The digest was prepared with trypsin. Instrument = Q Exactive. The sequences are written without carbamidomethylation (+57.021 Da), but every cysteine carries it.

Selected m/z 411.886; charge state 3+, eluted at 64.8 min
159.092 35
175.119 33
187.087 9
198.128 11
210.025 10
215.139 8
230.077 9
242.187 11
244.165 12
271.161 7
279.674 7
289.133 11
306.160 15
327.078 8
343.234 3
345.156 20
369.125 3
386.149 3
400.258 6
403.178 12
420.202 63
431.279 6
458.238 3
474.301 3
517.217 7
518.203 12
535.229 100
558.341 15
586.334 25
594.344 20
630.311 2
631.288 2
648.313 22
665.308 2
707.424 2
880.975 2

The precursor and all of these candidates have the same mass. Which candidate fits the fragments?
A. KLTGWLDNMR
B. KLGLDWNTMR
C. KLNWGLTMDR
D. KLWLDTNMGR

Answer A: KLTGWLDNMR.

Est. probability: 0.99
Fragment annotation: 175.119 [y(1) +R], 306.160 [y(2) +M], 420.202 [y(3) +N], 535.229 [y(4) +D], 648.313 [y(5) +L], 242.187 [b(2) +KL], 343.234 [b(3) +T], 400.258 [b(4) +G], 586.334 [b(5) +W], 289.133 [y(2)-NH3], 403.178 [y(3)-NH3], 517.217 [y(4)-H2O], 518.203 [y(4)-NH3], 631.288 [y(5)-NH3], 558.341 [a(5)], 215.139 [internal LT], 230.077 [internal DN], 345.156 [internal TGW], 458.238 [internal LTGW], 159.092 [immonium W]